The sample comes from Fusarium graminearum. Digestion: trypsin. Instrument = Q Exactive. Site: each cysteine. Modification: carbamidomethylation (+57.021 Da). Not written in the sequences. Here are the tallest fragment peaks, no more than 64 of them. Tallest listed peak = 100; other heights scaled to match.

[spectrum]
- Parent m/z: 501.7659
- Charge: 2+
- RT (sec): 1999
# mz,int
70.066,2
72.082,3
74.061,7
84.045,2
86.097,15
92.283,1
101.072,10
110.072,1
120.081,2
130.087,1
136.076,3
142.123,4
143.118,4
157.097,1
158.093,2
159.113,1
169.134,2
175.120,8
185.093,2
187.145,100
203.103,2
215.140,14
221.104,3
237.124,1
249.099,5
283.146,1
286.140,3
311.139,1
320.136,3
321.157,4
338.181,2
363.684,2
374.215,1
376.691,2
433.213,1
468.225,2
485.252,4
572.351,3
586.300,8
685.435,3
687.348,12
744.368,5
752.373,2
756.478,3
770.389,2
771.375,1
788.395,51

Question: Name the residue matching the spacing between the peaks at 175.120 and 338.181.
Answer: The residue mass of tyrosine (Y) is 163.063, which matches the gap of 163.061.

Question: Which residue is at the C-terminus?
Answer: Arginine (R)

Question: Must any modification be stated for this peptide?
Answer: No, there is none to report.

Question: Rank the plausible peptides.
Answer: TITTTFYR (99%)

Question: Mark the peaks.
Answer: 187.145 = a2, 788.395 = y6, 86.097 = imm. L/I, 215.140 = b2, 687.348 = y5, 586.300 = y4, 175.120 = y1, 74.061 = a1, 485.252 = y3, 321.157 = y2-17, 136.076 = imm. Y, 338.181 = y2, 770.389 = y6-18, 185.093 = int(TT-18), 158.093 = y1-17, 468.225 = y3-17, 203.103 = int(TT), 120.081 = imm. F, 283.146 = int(FY-28), 771.375 = y6-17, 311.139 = int(FY)

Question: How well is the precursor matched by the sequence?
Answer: With a calculated m/z of 501.7664, the error comes to -0.9 ppm.

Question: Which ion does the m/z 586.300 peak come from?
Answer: The signal at m/z 586.300 is annotated y4: the last 4 residues (TFYR), charge 1+.